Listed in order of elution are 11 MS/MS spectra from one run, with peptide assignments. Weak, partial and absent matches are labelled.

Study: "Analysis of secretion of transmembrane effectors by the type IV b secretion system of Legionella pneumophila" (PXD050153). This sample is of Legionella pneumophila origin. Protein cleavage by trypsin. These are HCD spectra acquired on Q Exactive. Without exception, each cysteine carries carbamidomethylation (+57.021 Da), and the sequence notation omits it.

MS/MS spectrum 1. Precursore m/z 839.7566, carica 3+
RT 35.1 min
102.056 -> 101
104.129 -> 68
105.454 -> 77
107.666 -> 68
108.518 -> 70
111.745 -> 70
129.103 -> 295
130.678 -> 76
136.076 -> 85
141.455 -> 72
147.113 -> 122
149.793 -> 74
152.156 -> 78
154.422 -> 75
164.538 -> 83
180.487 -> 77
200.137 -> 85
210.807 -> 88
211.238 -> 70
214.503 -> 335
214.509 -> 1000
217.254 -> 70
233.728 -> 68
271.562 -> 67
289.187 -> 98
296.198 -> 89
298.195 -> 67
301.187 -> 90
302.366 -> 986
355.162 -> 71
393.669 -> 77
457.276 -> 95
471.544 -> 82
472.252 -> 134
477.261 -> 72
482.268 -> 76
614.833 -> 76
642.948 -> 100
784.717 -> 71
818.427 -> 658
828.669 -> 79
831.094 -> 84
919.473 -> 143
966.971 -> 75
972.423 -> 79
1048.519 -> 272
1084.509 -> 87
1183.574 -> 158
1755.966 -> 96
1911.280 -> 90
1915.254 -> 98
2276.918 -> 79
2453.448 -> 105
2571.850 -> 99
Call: QAGYDHGEILVLTAETPSSSAIEK picked at isotope +1
Probability correct: 90%
Close rivals: none
Mods: none | Theoretical neutral mass: 2515.2442 Da | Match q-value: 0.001
What each peak is:
* 102.056 = E immonium
* 129.103 = y1-H2O
* 136.076 = Y immonium
* 147.113 = y1
* 818.427 = y8
* 919.473 = y9
* 1048.519 = y10
* 1084.509 = b10
* 1183.574 = b11

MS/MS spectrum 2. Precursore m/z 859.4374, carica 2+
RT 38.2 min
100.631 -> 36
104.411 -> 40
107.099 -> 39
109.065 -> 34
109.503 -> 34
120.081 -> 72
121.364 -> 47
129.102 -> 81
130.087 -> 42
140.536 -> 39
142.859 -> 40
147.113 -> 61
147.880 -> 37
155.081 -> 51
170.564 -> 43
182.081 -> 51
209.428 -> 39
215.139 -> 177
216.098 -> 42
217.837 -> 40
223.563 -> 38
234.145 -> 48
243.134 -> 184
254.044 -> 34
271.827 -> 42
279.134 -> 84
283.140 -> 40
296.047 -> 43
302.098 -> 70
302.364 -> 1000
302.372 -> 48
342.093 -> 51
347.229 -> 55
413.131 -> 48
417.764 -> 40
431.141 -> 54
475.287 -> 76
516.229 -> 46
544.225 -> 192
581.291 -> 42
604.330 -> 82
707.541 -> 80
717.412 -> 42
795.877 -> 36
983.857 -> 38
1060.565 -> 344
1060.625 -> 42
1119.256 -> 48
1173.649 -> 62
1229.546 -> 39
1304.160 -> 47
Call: IEDDAISQQLEQLSK picked at isotope +1
Probability correct: 99%
Close rivals: none
Mods: none | Theoretical neutral mass: 1715.8578 Da | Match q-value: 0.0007 | Species: Legionella pneumophila
What each peak is:
* 129.102 = y1-H2O
* 130.087 = y1-NH3
* 147.113 = y1
* 215.139 = a2
* 234.145 = y2
* 243.134 = b2
* 302.098 = internal DDA
* 347.229 = y3
* 431.141 = internal EDDA
* 475.287 = y4
* 516.229 = a5
* 544.225 = b5
* 604.330 = y5
* 717.412 = y6
* 1060.565 = y9
* 1173.649 = y10

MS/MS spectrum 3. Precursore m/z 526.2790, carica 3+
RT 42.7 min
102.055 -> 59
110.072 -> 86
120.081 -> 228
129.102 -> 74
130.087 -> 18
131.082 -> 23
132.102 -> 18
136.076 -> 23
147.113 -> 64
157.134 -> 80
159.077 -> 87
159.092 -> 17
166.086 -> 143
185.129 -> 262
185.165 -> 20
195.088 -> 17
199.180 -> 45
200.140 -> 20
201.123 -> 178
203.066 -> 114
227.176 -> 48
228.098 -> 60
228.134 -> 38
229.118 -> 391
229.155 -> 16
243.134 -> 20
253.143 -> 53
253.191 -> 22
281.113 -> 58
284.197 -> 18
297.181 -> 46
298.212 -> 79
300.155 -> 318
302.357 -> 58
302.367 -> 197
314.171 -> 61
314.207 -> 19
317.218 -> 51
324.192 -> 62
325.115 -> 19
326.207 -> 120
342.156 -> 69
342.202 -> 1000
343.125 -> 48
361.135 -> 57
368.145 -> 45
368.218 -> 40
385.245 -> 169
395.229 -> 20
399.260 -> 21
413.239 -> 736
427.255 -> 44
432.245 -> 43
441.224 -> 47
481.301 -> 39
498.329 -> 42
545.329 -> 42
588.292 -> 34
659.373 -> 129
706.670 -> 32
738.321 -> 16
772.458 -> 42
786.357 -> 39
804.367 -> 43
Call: GHFVFSEINIDGLK picked at isotope +1
Probability correct: 99%
Close rivals: none
Mods: none | Theoretical neutral mass: 1574.8093 Da | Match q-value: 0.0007
What each peak is:
* 102.055 = E immonium
* 110.072 = H immonium
* 120.081 = F immonium
* 129.102 = y1-H2O
* 130.087 = y1-NH3
* 147.113 = y1
* 195.088 = b2
* 317.218 = y3
* 342.156 = b3
* 432.245 = y4
* 441.224 = b4
* 545.329 = y5
* 588.292 = b5
* 659.373 = y6
* 772.458 = y7
* 786.357 = b7-H2O
* 804.367 = b7

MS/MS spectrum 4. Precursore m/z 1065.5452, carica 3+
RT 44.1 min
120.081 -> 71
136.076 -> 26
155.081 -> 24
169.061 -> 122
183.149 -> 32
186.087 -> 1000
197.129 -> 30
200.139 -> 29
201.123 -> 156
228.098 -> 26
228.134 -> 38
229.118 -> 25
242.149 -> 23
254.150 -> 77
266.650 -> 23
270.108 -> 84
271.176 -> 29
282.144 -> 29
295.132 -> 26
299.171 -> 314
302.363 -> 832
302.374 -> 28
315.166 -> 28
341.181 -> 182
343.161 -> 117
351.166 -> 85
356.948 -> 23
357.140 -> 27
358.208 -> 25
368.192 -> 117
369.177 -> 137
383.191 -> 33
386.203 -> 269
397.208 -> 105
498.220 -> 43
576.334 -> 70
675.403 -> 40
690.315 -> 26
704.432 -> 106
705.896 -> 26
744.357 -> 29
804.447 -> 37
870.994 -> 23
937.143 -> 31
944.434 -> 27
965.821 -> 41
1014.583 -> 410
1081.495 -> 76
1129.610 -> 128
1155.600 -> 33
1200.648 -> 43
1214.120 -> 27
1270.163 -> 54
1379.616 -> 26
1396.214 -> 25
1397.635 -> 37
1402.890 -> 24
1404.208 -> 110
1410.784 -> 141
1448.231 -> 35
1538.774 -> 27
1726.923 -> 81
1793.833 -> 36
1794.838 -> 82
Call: ANLSPGDIDFVEAHGTGTPLADPIEVNTLTK picked at isotope +2
Probability correct: 90%
Close rivals: none
Mods: none | Theoretical neutral mass: 3191.5986 Da | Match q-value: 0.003 | Species: Legionella pneumophila
What each peak is:
* 120.081 = F immonium
* 155.081 = internal PG
* 169.061 = b2-NH3
* 186.087 = b2
* 200.139 = internal NL-CO
* 201.123 = internal LS
* 228.134 = internal NL
* 229.118 = internal DI
* 270.108 = internal PGD
* 271.176 = a3
* 282.144 = b3-NH3
* 299.171 = b3
* 315.166 = internal NLS
* 343.161 = internal EVN
* 357.140 = internal SPGD
* 358.208 = a4
* 368.192 = b4-H2O
* 369.177 = b4-NH3
* 383.191 = internal PGDI
* 386.203 = b4
* 397.208 = internal PLAD
* 498.220 = internal PGDID
* 576.334 = y5
* 675.403 = y6
* 705.896 = y13++
* 804.447 = y7
* 1014.583 = y9
* 1129.610 = y10
* 1155.600 = y22++
* 1200.648 = y11
* 1404.208 = y27++
* 1410.784 = y13
* 1726.923 = y17

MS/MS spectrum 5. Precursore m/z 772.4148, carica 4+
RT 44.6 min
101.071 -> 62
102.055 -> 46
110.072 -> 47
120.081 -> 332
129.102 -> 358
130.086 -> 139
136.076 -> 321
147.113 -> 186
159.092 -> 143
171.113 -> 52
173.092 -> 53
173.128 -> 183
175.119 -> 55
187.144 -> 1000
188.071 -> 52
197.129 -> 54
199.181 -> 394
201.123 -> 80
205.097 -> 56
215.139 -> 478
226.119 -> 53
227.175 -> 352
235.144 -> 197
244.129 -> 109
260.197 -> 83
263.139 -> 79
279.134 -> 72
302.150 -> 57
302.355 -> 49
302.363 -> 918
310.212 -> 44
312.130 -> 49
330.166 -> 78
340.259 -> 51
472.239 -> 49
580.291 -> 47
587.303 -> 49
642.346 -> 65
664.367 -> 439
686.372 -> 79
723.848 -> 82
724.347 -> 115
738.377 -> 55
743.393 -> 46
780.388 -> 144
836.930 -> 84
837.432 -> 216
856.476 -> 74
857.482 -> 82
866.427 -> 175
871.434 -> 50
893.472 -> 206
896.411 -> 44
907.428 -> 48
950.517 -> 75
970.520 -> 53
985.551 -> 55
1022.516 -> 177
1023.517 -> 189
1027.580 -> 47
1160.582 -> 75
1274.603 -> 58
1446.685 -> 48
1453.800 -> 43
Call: TIDKEVGLNNTLIILTADHGVSDGPSYLK picked at isotope +3
Probability correct: 95%
Close rivals: none
Mods: none | Theoretical neutral mass: 3082.6186 Da
What each peak is:
* 102.055 = E immonium
* 110.072 = H immonium
* 129.102 = y1-H2O
* 130.086 = y1-NH3
* 136.076 = Y immonium
* 147.113 = y1
* 171.113 = internal GL
* 173.092 = internal TA
* 187.144 = a2
* 197.129 = b2-H2O
* 199.181 = internal LI-CO
* 215.139 = b2
* 227.175 = internal LI
* 244.129 = internal DK
* 260.197 = y2
* 330.166 = b3
* 340.259 = internal LII
* 472.239 = internal DKEV
* 580.291 = y11++
* 587.303 = b5
* 664.367 = y6
* 686.372 = b6
* 723.848 = y14++
* 724.347 = y14++ M+1
* 743.393 = b7
* 780.388 = y15++
* 836.930 = y16++
* 837.432 = y16++ M+1
* 856.476 = b8
* 857.482 = b8 M+1
* 866.427 = y8
* 893.472 = y17++
* 970.520 = b9
* 1022.516 = y10
* 1023.517 = y10 M+1
* 1274.603 = y12
* 1446.685 = y14

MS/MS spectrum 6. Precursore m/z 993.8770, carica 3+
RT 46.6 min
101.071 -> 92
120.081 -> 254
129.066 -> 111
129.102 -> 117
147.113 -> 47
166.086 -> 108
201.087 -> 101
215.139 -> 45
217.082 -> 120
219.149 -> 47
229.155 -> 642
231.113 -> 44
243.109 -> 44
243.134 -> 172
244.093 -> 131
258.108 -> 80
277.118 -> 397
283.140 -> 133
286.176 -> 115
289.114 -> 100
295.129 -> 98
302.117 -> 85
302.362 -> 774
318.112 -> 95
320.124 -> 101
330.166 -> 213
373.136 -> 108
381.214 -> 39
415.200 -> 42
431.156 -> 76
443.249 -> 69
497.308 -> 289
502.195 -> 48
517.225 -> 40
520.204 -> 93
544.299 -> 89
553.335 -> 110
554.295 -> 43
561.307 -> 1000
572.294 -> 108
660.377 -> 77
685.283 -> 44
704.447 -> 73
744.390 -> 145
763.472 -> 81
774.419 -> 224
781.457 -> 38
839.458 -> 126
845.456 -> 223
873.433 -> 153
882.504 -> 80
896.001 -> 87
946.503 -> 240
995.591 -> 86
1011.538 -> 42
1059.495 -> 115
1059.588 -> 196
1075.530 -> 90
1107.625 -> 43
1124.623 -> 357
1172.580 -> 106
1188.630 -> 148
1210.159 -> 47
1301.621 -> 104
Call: SEILEPVKDIPLTNQLELTANVPGM(ox)LK picked at isotope +1
Probability correct: 98%
Close rivals: none
Mods: oxidation on M25 | Theoretical neutral mass: 2977.6046 Da | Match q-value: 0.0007
What each peak is:
* 101.071 = Q immonium
* 129.102 = y1-H2O
* 147.113 = y1
* 217.082 = b2
* 286.176 = internal LTA
* 302.117 = internal PGM(ox)
* 330.166 = b3
* 415.200 = internal PGM(ox)L
* 443.249 = b4
* 497.308 = y5-CH4SO
* 544.299 = a5
* 553.335 = internal PVKDI
* 554.295 = internal PLTNQ
* 561.307 = y5
* 572.294 = b5
* 660.377 = y6
* 774.419 = y7
* 781.457 = y8-CH4SO
* 839.458 = b15++
* 845.456 = y8
* 882.504 = y9-CH4SO
* 896.001 = b16++
* 946.503 = y9
* 995.591 = y10-CH4SO
* 1011.538 = b9
* 1059.588 = y10
* 1124.623 = b10
* 1188.630 = y11

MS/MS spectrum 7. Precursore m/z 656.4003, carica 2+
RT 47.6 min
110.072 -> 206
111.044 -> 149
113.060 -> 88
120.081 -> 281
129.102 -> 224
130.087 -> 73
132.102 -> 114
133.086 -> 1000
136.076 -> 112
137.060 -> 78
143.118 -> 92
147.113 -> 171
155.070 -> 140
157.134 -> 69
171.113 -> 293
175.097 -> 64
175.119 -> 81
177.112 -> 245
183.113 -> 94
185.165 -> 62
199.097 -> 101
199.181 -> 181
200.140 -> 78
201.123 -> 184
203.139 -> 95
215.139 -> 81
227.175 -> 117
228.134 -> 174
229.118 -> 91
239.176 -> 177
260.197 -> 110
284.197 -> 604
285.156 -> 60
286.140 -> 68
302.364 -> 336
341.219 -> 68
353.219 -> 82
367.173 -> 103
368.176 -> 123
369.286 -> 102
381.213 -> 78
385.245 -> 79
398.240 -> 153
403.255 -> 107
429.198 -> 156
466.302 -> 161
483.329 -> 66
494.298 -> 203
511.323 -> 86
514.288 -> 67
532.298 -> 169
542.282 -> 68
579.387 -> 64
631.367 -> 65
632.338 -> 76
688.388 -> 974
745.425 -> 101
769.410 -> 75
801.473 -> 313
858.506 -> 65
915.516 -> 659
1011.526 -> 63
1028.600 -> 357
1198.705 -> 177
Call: IGLLNIGVEE(me)IK
Probability correct: 90%
Close rivals: none
Mods: methylation on E10 | Theoretical neutral mass: 1310.7810 Da | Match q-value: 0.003 | Species: Legionella pneumophila
What each peak is:
* 129.102 = y1-H2O
* 130.087 = y1-NH3
* 143.118 = a2
* 147.113 = y1
* 171.113 = b2
* 199.181 = internal LL-CO
* 200.140 = internal LN-CO
* 201.123 = internal VE-CO
* 227.175 = internal LL
* 228.134 = internal LN
* 229.118 = internal VE
* 260.197 = y2
* 284.197 = b3
* 285.156 = internal NIG
* 286.140 = internal GVE
* 341.219 = internal LLN
* 385.245 = y3-H2O
* 398.240 = internal GLLN
* 403.255 = y3
* 429.198 = internal GVEE(me)
* 483.329 = a5
* 494.298 = b5-NH3
* 511.323 = b5
* 514.288 = y4-H2O
* 532.298 = y4
* 631.367 = y5
* 688.388 = y6
* 801.473 = y7
* 915.516 = y8
* 1028.600 = y9
* 1198.705 = y11

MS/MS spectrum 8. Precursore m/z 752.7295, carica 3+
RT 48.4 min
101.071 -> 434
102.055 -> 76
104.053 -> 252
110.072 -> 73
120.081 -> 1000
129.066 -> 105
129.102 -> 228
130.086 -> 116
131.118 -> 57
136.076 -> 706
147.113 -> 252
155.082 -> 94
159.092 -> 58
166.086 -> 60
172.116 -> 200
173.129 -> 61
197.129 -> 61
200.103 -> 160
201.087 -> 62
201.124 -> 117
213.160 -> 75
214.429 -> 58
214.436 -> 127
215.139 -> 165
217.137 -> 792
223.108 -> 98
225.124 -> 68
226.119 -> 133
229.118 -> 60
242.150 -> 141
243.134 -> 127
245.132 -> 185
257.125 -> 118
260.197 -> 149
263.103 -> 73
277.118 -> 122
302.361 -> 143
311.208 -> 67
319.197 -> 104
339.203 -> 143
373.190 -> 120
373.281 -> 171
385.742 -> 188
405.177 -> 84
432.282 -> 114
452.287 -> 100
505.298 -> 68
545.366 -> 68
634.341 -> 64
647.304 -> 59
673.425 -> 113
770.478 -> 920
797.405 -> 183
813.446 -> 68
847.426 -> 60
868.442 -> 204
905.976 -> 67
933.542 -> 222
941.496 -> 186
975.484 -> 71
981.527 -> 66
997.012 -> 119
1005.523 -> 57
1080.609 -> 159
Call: ELFEQSIAGAQFYPGAIITAK picked at isotope +2
Probability correct: 75%
Close rivals: ELFEQSIAGAQ(deam)FYPGAIITAK picked at isotope +1 (25%)
What each peak is for the leading candidate:
* 101.071 = Q immonium
* 102.055 = a1
* 120.081 = F immonium
* 129.066 = internal AG
* 129.102 = y1-H2O
* 130.086 = y1-NH3
* 136.076 = Y immonium
* 147.113 = y1
* 155.082 = internal PG
* 200.103 = internal AQ
* 201.124 = y2-NH3
* 215.139 = a2
* 225.124 = b2-H2O
* 226.119 = internal PGA
* 242.150 = internal IAG
* 243.134 = b2
* 257.125 = internal GAQ
* 277.118 = internal FE
* 319.197 = y3
* 339.203 = internal PGAI
* 385.742 = y8++
* 405.177 = internal FEQ
* 432.282 = y4
* 452.287 = internal PGAII
* 545.366 = y5
* 647.304 = b5
* 673.425 = y7
* 770.478 = y8
* 847.426 = b7
* 933.542 = y9
* 975.484 = b9
* 1080.609 = y10

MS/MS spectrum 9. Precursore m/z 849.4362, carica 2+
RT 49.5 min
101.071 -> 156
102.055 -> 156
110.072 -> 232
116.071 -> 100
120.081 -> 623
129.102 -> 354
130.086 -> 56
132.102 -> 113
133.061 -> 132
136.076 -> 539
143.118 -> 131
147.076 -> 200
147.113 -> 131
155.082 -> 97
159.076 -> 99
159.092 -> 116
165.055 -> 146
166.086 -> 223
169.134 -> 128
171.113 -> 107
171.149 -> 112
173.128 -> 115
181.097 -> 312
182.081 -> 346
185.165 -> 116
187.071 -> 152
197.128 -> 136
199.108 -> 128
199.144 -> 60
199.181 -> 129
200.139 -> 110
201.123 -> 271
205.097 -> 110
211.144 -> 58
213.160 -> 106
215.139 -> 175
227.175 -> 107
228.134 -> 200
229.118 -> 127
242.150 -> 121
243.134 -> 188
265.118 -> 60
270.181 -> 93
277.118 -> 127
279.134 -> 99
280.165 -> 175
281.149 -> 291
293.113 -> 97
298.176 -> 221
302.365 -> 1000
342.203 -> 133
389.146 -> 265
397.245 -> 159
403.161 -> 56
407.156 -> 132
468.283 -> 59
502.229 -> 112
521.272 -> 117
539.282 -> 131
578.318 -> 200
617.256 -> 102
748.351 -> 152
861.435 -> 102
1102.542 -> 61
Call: EYNLDLISTAPTVVY
Probability correct: 99%
Close rivals: none
Mods: none | Theoretical neutral mass: 1696.8560 Da | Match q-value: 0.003 | Species: Legionella pneumophila
What each peak is:
* 102.055 = a1
* 136.076 = Y immonium
* 182.081 = y1
* 265.118 = a2
* 280.165 = internal PTV-H2O
* 281.149 = y2
* 293.113 = b2
* 298.176 = internal PTV
* 342.203 = internal LDL
* 389.146 = b3-H2O
* 397.245 = internal PTVV
* 407.156 = b3
* 502.229 = b4-H2O
* 578.318 = y5
* 617.256 = b5-H2O
* 748.351 = b6
* 861.435 = b7
* 1102.542 = b10-H2O

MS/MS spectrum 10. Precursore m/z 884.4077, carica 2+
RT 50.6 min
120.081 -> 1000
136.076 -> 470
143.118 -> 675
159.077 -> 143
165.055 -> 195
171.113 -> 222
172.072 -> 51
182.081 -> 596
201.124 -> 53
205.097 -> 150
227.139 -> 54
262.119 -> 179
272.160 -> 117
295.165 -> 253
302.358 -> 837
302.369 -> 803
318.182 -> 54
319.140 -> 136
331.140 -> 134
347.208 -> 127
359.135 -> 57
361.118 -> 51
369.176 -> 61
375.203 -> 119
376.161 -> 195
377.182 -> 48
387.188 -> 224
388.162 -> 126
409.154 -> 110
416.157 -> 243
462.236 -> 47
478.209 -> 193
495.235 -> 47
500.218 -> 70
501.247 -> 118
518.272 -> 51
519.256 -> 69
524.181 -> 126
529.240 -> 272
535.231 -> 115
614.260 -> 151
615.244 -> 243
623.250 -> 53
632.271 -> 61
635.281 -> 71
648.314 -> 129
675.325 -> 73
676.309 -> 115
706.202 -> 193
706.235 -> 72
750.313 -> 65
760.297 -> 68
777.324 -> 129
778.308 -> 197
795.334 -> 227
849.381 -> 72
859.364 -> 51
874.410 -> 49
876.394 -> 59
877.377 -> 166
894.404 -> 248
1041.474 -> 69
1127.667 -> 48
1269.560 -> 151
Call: TGLDMNYVFGNGFGIY
Probability correct: 99%
Close rivals: none
Mods: none | Theoretical neutral mass: 1766.7974 Da | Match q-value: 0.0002
What each peak is:
* 120.081 = F immonium
* 136.076 = Y immonium
* 143.118 = internal GL-CO
* 159.077 = b2
* 171.113 = internal GL
* 172.072 = internal GN
* 182.081 = y1
* 205.097 = internal FG
* 262.119 = internal GFG
* 272.160 = b3
* 295.165 = y2
* 318.182 = internal FGI
* 319.140 = internal FGN
* 361.118 = internal DMN
* 369.176 = b4-H2O
* 375.203 = internal GFGI
* 376.161 = internal FGNG
* 377.182 = internal NYV
* 387.188 = b4
* 409.154 = internal MNY
* 500.218 = b5-H2O
* 524.181 = internal DMNY
* 614.260 = b6-H2O
* 615.244 = b6-NH3
* 632.271 = b6
* 777.324 = b7-H2O
* 778.308 = b7-NH3
* 795.334 = b7
* 874.410 = y8
* 876.394 = b8-H2O
* 877.377 = b8-NH3
* 894.404 = b8
* 1041.474 = b9
* 1269.560 = b12

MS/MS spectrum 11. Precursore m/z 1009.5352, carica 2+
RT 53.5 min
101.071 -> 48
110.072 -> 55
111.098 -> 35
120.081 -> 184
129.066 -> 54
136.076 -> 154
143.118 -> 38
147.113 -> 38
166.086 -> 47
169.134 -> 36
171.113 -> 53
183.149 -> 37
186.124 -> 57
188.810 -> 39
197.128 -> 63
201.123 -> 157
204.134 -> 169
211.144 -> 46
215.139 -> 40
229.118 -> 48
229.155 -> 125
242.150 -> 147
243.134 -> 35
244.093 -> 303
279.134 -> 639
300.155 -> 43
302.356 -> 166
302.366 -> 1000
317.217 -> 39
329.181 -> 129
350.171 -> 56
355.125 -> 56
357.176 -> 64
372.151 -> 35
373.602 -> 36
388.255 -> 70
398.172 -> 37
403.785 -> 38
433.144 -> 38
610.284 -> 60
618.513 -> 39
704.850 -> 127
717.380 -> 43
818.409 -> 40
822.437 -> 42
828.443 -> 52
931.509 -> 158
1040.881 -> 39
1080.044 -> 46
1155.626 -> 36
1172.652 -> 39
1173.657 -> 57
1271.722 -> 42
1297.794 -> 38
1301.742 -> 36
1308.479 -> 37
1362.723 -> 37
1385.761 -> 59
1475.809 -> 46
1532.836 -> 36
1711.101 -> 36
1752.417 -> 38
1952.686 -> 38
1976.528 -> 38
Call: GADLQFNVQLTLEEAAIGK picked at isotope +1
Probability correct: 99%
Close rivals: none
Mods: none | Theoretical neutral mass: 2016.0528 Da | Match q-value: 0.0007 | Species: Legionella pneumophila
What each peak is:
* 101.071 = a2
* 120.081 = F immonium
* 129.066 = b2
* 147.113 = y1
* 186.124 = y2-H2O
* 204.134 = y2
* 242.150 = internal AIG
* 244.093 = b3
* 300.155 = internal ADL
* 317.217 = y3
* 329.181 = a4
* 357.176 = b4
* 388.255 = y4
* 717.380 = y7
* 822.437 = y15-NH3++
* 931.509 = y9
* 1155.626 = y11-NH3
* 1172.652 = y11
* 1173.657 = y11 M+1
* 1271.722 = y12
* 1385.761 = y13
* 1532.836 = y14